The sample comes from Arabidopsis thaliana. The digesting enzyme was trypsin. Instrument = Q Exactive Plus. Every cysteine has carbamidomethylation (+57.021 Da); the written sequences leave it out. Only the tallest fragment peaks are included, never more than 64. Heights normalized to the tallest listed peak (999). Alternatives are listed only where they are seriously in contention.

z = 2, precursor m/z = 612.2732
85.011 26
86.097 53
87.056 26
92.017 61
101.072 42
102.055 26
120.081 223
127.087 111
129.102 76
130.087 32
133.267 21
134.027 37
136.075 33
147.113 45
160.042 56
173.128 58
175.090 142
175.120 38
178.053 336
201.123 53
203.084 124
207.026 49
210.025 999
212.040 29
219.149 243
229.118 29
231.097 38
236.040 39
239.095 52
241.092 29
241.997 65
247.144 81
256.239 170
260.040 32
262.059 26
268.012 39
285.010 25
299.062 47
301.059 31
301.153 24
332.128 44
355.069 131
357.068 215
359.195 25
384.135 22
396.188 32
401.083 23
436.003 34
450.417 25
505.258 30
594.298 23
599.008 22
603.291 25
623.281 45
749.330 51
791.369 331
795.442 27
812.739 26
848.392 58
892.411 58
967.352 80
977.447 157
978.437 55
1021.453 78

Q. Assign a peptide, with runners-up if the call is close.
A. AMETPASETMR (99%)

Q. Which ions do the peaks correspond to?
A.
102.055 → immonium E
175.090 → a2
175.120 → y1
203.084 → b2
332.128 → b3
396.188 → y7(2+)
623.281 → y5
791.369 → y7
892.411 → y8
1021.453 → y9

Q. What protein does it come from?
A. Topless-related protein 3 (TPR3, Q84JM4), residues 668 to 678; it is shared, with other genes numbering 3.

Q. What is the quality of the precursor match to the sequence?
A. The deviation from the calculated m/z of 612.2734 is -0.3 ppm.

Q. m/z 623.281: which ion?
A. m/z 623.281 is assigned as y5, that is, the last 5 residues (SETMR), charge 1+.

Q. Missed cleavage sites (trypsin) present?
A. No, none.